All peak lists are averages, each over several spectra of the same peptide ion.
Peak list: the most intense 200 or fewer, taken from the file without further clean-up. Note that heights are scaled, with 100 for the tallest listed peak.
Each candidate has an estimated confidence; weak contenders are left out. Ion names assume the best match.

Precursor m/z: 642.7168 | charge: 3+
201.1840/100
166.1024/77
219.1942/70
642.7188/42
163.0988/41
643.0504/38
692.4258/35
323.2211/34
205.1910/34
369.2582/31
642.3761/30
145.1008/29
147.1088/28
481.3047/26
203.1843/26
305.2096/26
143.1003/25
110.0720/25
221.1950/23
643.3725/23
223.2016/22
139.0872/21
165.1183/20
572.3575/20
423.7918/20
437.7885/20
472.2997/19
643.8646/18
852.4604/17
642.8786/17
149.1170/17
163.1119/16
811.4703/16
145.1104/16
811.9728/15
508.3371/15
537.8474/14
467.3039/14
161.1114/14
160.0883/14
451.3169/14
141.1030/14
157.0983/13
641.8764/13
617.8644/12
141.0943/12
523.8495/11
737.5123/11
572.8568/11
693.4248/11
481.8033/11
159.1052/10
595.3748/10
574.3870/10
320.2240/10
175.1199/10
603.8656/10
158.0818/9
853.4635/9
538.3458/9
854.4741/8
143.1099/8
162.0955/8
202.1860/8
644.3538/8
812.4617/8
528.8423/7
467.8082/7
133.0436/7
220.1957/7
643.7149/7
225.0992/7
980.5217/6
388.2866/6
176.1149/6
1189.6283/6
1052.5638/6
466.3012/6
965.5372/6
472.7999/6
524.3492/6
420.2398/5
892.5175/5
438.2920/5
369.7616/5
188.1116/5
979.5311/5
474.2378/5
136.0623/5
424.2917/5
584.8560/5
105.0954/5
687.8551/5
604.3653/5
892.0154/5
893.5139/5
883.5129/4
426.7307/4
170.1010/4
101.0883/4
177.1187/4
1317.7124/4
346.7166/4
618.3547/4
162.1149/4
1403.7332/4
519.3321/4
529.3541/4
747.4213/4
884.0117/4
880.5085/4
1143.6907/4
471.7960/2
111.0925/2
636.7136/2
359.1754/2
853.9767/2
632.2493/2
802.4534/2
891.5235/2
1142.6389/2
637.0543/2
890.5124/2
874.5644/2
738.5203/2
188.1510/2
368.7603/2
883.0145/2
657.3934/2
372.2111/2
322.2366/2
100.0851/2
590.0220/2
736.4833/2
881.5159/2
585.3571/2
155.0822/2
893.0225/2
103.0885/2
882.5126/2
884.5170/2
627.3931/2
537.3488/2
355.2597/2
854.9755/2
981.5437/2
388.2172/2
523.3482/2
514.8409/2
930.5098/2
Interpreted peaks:
451.3169 y_1 +K[iTRAQ8plex]
508.3371 y_2 +G
595.3748 y_3 +S
692.4258 y_4 +P
346.7166 y_4++
852.4604 y_5 +C[Carbamidomethyl]
426.7307 y_5++
965.5372 y_6 +I
1052.5638 y_7 +S
1189.6283 y_8 +H
737.5123 b_1 +[iTRAQ8plex]-K[iTRAQ8plex]
369.2582 b_1++
874.5644 b_2 +H
437.7885 b_2++
481.3047 b_3++ +S
537.8474 b_4++ +I
617.8644 b_5++ +C[Carbamidomethyl]
472.2997 b_3-H2O++
528.8423 b_4-H2O++
657.3934 b_6-H2O++
636.7136 prec-H2O+++
642.7188 prec+++
110.0720 immonium H
133.0436 immonium C(cam)
305.2096 tag ion
369.7616 b_1++ 13C
438.2920 b_2++ 13C
472.7999 b_3-H2O++ 13C
481.8033 b_3++ 13C
538.3458 b_4++ 13C
637.0543 prec-H2O+++ 13C
643.0504 prec+++ 13C
693.4248 y_4 13C
738.5203 b_1 13C
853.4635 y_5 13C
854.4741 y_5 13C2
Peptide call: [iTRAQ8plex]-K[iTRAQ8plex]HSIC[Carbamidomethyl]PSGK[iTRAQ8plex]
Assignment confidence: near certain
Modified residues: an iTRAQ 8-plex tag on the N-terminus, an iTRAQ 8-plex tag on K1, carbamidomethylation on C5 and an iTRAQ 8-plex tag on K9
Chemical formula: C63[13C]21H144N23[15N]3O22S
Calculated mass: 1925.1285 Da
Bonds covered: 8 of 8
Protein match: Peptidyl-prolyl cis-trans isomerase C (ppiC, P0A9L5)
Position in protein: 37-45
Organism: Escherichia coli
Residues the ladder does not order: none

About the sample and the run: The sample was obtained from Escherichia coli. These are HCD spectra.